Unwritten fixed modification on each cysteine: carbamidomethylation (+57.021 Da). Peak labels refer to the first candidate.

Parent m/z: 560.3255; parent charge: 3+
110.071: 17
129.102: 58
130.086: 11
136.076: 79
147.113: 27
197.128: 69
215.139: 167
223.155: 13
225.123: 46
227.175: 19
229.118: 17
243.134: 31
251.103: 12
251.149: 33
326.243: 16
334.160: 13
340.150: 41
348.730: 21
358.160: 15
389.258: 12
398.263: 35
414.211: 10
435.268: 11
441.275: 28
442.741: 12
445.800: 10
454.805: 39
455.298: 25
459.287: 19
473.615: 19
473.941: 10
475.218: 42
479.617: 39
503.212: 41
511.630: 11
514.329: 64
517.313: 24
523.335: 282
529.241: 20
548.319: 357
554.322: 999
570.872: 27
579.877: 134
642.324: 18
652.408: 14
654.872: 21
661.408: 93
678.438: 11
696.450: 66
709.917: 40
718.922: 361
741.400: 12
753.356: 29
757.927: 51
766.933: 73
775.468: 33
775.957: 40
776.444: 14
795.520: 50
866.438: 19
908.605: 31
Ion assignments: y1 at 147.113; y6 at 696.450; y6(2+) at 348.730; y7 at 795.520; y7(2+) at 398.263; y8 at 908.605; y8(2+) at 454.805; y9(2+) at 523.335; y10(2+) at 579.877; y11(2+) at 661.408; y11(3+) at 441.275; y12(2+) at 718.922; y12(3+) at 479.617; y13(2+) at 775.468; y13(3+) at 517.313; b2 at 243.134; b3 at 358.160; b13(2+) at 766.933; y1-H2O at 129.102; y1-NH3 at 130.086; y12-H2O(2+) at 709.917; b2-H2O at 225.123; b3-H2O at 340.150; b4-H2O at 503.212; b6-H2O at 753.356; b7-H2O at 866.438; b13-H2O(2+) at 757.927; a2 at 215.139; p-H2O(3+) at 554.322; int(VP) at 197.128; int(IH-CO) at 223.155; int(LD) at 229.118; int(IH) at 251.149; int(YIH) at 414.211; int(DYIH) at 529.241; imm(H) at 110.071; imm(Y) at 136.076
Candidate: ELDYIHIVPRKPAK
How sure: 0.99
Chemical formula: C78H127N21O20
Precursor error: -1.2 ppm
Matched intensity: 80%
Precursor neutral mass: 1677.955 Da
Order not shown by the fragments: P9-A13

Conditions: Sample details: run type: standard. Acquired with HCD fragmentation. Origin: chemical peptide synthesis.